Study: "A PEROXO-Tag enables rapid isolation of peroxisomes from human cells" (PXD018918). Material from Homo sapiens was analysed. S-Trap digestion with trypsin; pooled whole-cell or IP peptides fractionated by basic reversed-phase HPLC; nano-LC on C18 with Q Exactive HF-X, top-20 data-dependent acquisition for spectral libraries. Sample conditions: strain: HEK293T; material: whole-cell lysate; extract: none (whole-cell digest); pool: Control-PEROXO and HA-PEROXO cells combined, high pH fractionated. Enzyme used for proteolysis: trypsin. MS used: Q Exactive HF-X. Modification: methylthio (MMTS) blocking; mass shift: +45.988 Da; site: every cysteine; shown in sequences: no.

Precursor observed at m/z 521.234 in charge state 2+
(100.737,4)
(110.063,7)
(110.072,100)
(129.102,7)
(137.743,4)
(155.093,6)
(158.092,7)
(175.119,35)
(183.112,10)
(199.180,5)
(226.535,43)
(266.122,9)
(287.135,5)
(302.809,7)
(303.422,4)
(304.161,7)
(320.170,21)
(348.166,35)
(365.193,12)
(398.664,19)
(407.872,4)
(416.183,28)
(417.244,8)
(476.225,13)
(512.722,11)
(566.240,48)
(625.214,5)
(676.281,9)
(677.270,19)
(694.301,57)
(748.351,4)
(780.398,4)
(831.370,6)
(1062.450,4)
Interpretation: [Gln->pyro-Glu]-QVHQCIER
Probability correct: 0.99
Mods: cyclisation to pyroglutamate on the N-terminus
Backbone bonds with an ion: 6 of 7
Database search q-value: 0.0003
Protein match: Protein FAM136A (FAM136A, Q96C01)
Neutral mass: 1040.453 Da
Order not shown by the fragments: Q1-V2
Annotation: imm(H) (110.072); y(1)-NH3 (158.092); y(1) (175.119); a(2) (183.112); int(HQ) (266.122); y(2)-NH3 (287.135); y(2) (304.161); a(3) (320.170); b(3) (348.166); int(VHQ) (365.193); y(6)²⁺ (416.183); y(3) (417.244); b(4) (476.225); p-NH3²⁺ (512.722); y(4) (566.240); b(5) (625.214); y(5)-H2O (676.281); y(5)-NH3 (677.270); y(5) (694.301)